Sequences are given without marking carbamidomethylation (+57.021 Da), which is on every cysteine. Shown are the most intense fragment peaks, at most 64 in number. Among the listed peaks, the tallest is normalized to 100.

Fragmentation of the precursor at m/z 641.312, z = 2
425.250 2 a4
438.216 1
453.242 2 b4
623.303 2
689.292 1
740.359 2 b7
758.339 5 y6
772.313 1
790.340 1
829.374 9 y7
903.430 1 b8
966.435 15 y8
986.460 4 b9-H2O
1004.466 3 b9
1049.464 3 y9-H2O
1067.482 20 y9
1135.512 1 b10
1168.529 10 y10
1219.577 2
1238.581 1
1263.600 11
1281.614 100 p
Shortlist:
1) LTTHADTYTMK - 0.99
PTMs: none; Cleavages seen: 9 of 10; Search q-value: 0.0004; Neutral mass: 1280.609 Da; Order not fixed by the main ion series: D6-T7

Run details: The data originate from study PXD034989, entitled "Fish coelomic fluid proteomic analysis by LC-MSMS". The sample: organism: Oncorhynchus mykiss. Peptides were produced with trypsin as the protease. Instrument used: timsTOF Pro.